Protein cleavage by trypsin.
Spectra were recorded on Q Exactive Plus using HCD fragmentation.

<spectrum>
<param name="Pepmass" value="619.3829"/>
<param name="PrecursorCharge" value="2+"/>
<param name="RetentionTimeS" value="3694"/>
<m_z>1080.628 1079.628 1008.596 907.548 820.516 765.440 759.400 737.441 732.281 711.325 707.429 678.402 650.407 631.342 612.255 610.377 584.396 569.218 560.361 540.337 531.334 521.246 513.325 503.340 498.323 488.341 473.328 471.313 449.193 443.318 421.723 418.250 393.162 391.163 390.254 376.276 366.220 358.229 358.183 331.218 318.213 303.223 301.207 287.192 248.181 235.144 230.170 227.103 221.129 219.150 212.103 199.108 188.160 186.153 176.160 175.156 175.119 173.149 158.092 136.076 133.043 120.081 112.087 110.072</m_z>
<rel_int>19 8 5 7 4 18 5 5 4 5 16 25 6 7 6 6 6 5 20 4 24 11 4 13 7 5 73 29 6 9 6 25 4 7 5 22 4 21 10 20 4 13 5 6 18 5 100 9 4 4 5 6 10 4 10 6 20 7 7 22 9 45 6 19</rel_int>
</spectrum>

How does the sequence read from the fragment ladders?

The precursor, m/z 619.3829 with charge state 2+, has neutral mass 1236.751 Da.

y fragments, read from the C-terminus, starting with one water and one proton (19.018):
y1 376.276: +357.258 = K(+229.16)
y2 473.328: +97.052 = P
y3 560.361: +87.033 = S
y4 707.429: +147.068 = F
y5 820.516: +113.087 = L/I
y6 907.548: +87.032 = S
Whole peptide (MH+) minus the last y ion: 330.21 = T with the terminal +229.16

b series (read from the N-terminus; start 1.007, a proton):
b1 331.218: +330.211 = T with the terminal +229.16
b2 418.250: +87.032 = S
b3 531.334: +113.084 = L/I
b4 678.402: +147.068 = F
b5 765.440: +87.038 = S
The gap from the last b ion to the whole peptide (MH+, less water) is 454.31, which corresponds to tentatively K(+229.16) + P, order unknown

The matched peptide is (tmt)-TSLFSPK(tmt), calculated mass 1236.748 Da. The masses do not tell L from I, so that choice is not read from the ladders.

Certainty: 0.90
What each peak is:
376.28  y1
473.33  y2
560.36  y3
707.43  y4
820.52  y5
907.55  y6
331.22  b1
418.25  b2
531.33  b3
678.40  b4
765.44  b5
513.33  b3-H2O
303.22  a1
390.25  a2
503.34  a3
650.41  a4
737.44  a5
610.38  p-H2O(2+)
120.08  imm(F)
230.17  tag ion